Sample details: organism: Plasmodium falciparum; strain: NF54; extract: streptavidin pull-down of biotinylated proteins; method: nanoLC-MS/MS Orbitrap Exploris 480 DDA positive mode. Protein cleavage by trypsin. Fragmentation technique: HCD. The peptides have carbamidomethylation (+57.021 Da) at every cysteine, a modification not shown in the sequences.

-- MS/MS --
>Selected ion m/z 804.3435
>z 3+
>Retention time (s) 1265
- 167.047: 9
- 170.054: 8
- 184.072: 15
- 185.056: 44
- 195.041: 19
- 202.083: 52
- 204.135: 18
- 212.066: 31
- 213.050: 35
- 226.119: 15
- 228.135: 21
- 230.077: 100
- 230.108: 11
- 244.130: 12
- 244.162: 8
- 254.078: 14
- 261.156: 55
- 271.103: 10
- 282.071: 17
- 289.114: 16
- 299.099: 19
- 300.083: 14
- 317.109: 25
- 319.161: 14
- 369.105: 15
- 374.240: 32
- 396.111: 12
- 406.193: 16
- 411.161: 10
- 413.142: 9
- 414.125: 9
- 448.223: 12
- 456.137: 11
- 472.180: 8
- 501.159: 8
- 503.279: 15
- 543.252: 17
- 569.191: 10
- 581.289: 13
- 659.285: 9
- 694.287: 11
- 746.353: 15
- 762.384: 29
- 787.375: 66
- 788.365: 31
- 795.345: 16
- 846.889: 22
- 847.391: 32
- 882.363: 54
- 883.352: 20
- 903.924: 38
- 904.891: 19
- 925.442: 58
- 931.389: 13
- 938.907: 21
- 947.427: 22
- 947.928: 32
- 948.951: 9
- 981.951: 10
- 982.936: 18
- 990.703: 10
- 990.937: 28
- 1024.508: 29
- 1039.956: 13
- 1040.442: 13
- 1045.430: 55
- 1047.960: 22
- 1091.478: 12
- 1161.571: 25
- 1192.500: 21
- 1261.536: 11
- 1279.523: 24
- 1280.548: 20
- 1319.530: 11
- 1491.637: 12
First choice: DNSNSSNSNNSEHVYMQELNK
Match confidence: 0.99
Modified residues: none | Formula: C95H147N31O41S | Error: -0.2 ppm | Observed mass: 2410.009 Da
Peak identities:
| m/z | ion |
|---|---|
| 202.083 | a2+ |
| 212.066 | b2-H2O+ |
| 213.050 | b2-NH3+ |
| 228.135 | internal-LN |
| 230.077 | b2+ |
| 244.130 | y2-NH3+ |
| 261.156 | y2+ |
| 289.114 | a3+ |
| 299.099 | b3-H2O+ |
| 300.083 | b3-NH3+ |
| 317.109 | b3+ |
| 374.240 | y3+ |
| 413.142 | b4-H2O+ |
| 414.125 | b4-NH3+ |
| 501.159 | b5-NH3+ |
| 503.279 | y4+ |
| 581.289 | y9++ |
| 746.353 | y12++ |
| 762.384 | y6+ |
| 846.889 | y14++ |
| 847.391 | y14++ 13C |
| 925.442 | y7+ |
| 938.907 | y16-NH3++ |
| 947.427 | y16++ |
| 947.928 | y16++ 13C |
| 990.937 | y17++ |
| 1024.508 | y8+ |
| 1047.960 | y18++ |
| 1091.478 | y19++ |
| 1161.571 | y9+ |